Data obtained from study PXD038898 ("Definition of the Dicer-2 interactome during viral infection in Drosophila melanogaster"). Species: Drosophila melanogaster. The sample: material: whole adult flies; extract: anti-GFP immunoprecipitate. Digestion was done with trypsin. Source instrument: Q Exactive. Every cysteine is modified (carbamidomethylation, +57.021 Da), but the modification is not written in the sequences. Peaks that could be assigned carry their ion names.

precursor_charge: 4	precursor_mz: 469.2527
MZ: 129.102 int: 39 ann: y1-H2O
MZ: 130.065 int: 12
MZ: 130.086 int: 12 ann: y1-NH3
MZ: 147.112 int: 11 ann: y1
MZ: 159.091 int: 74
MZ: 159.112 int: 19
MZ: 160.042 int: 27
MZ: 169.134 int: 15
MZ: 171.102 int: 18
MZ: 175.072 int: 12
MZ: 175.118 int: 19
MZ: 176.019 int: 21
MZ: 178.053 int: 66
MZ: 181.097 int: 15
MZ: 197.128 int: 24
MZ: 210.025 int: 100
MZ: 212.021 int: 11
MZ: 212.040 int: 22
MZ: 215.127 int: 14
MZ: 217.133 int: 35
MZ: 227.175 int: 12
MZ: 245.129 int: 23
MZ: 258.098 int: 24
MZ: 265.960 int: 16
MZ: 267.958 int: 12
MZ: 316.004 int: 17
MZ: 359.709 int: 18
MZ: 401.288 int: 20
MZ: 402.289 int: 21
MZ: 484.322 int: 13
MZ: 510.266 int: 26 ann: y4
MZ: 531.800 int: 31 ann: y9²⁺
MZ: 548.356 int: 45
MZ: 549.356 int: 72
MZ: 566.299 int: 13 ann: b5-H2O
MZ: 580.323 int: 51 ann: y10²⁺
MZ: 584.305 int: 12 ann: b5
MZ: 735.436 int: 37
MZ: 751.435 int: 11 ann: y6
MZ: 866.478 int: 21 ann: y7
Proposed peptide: EPIPFMPPVDKLPHEK [strong, 90%]
Modifications: none; Molecular formula: C88H136N20O23S; Calculated mass: 1872.9808 Da; Precursor error: +0.5 ppm; Source protein: U1 small nuclear ribonucleoprotein 70 kDa (snRNP-U1-70K, P17133); Taxon: Drosophila melanogaster; Precursor neutral mass: 1872.982 Da